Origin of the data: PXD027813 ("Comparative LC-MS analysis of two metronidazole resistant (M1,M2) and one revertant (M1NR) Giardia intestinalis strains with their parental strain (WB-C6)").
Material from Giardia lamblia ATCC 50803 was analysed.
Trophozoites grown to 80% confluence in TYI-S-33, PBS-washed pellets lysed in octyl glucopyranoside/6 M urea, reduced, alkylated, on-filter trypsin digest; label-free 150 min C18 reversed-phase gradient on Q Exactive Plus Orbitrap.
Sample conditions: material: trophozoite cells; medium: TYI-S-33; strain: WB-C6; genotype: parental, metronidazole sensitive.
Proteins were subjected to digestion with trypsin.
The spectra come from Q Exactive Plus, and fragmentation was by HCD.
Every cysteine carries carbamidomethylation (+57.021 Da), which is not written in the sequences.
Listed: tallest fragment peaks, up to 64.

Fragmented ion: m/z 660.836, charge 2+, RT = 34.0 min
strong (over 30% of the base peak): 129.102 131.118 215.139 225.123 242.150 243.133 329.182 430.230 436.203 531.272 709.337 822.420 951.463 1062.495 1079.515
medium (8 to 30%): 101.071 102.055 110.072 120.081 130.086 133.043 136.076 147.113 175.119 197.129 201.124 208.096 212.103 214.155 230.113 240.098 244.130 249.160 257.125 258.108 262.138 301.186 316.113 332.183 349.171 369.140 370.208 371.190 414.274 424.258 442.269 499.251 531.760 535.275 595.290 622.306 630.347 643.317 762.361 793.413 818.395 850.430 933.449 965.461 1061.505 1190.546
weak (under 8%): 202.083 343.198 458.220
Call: LQQELSSVSSDK
Confidence in the match: 99%
Runners-up: none
Theoretical neutral mass: 1319.6569 Da | Share of listed intensity explained: 61% | Cleavages seen: 10 of 11 | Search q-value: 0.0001 | From protein: Uncharacterized protein (GL50803_0015995, A8BI37) | Protein positions: 794-805 | Organism: Giardia intestinalis
Peak identities: 101.071 = imm Q | 102.055 = imm E | 129.102 = y1-H2O | 130.086 = y1-NH3 | 147.113 = y1 | 201.124 = int LS | 214.155 = a2 | 215.139 = int EL-CO | 225.123 = b2-NH3 | 230.113 = int QE-CO | 240.098 = int QE-H2O | 242.150 = b2 | 243.133 = int EL | 244.130 = y2-H2O | 257.125 = int QQ | 258.108 = int QE | 262.138 = y2 | 349.171 = y3 | 370.208 = b3 | 371.190 = int QEL | 436.203 = y4 | 499.251 = b4 | 535.275 = y5 | 595.290 = y11-H2O^2 | 622.306 = y6 | 709.337 = y7 | 822.420 = y8 | 933.449 = y9-H2O | 951.463 = y9 | 1061.505 = y10-H2O | 1062.495 = y10-NH3 | 1079.515 = y10 | 1190.546 = y11-NH3